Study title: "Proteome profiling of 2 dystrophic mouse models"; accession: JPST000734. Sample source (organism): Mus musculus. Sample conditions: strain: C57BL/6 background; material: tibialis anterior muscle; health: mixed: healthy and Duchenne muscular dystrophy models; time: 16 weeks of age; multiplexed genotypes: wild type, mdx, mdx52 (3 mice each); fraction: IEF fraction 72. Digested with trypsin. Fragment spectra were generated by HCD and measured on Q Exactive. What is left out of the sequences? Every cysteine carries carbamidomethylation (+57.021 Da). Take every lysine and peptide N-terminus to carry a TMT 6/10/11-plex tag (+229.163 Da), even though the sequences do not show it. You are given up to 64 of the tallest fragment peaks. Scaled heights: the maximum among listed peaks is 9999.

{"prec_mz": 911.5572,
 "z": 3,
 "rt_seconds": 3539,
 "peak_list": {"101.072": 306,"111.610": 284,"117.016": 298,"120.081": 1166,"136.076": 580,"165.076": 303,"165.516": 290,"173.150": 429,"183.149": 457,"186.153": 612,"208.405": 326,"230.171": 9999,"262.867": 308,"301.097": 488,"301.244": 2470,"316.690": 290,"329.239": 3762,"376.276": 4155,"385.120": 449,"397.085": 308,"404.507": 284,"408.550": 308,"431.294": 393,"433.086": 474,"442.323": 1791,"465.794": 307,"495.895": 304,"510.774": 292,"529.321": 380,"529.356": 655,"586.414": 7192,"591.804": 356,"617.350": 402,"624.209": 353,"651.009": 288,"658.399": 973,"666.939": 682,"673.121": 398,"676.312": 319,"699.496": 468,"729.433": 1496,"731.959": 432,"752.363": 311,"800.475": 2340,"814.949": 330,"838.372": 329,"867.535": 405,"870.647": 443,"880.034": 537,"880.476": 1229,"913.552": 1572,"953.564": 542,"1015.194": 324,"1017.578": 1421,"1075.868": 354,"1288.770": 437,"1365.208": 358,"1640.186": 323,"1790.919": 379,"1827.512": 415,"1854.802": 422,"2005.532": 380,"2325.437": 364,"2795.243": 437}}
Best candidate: VLSEAAISASLEKFEIPLK
How sure: 99%
Lower-ranked matches: n/a
Theoretical neutral mass: 2731.6344 Da
Bond coverage: 11 of 18
Order not fixed by the main ion series: S8-E12, K13-E15, P17-L18
Peak annotations: imm. F 120.081; cleaved tag 230.171; a1 301.244; b1 329.239; y1 376.276; b2 442.323; b3 529.356; y3 586.414; b4 658.399; y7^2 666.939; y4 699.496; b5 729.433; b6 800.475; b7 913.552; b15^2 1017.578